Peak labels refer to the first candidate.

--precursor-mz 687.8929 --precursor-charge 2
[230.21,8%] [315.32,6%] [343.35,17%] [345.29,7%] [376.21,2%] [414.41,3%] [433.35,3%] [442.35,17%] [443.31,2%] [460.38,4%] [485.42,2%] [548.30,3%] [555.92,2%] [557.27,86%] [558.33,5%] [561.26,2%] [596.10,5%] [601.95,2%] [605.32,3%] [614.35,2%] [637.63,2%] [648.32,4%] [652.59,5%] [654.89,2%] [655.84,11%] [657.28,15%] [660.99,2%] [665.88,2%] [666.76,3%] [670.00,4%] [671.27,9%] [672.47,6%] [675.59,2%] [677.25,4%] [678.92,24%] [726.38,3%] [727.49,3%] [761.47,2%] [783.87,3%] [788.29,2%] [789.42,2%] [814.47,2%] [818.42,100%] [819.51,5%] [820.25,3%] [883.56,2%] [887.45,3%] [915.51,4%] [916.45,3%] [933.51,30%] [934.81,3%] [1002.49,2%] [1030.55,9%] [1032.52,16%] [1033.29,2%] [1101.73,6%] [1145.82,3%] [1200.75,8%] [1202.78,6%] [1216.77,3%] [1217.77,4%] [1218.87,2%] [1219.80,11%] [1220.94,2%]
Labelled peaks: a1 (315.32), b1 (343.35), y3 (345.29), a2 (414.41), b2 (442.35), b2 M+1 (443.31), b3 (557.27), b3 M+1 (558.33), b4 (614.35), y6 (648.32), prec-H2O^2 (678.92), b5 (727.49), b6 (814.47), y8 (818.42), y8 M+1 (819.51), b7-H2O (883.56), y9-H2O (915.51), y9 (933.51), b8 (1030.55), y10 (1032.52), b9 (1101.73), b10 (1200.75)
Peptide candidates:
1. [+229.1629]-LVN[+0.9840]GLSSEAVR [0.99]
PTMs: a TMT 6/10/11-plex tag on the N-terminus and deamidation on N3; Formula: C56[13C]4H104N15[15N]O20; Bond coverage: 9 of 10; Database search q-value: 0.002; Protein's organism: Paratrimastix pyriformis; Measured neutral mass: 1373.771 Da

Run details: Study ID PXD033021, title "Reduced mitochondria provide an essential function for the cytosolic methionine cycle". Sample: Paratrimastix pyriformis. Experimental condition: material: cells; tmt channels: differential centrifugation subcellular fractions (LOPIT). Digestion was done with trypsin. Spectra from Orbitrap Fusion, fragmentation method CID. Expect fragment mass errors of up to 0.5 m/z.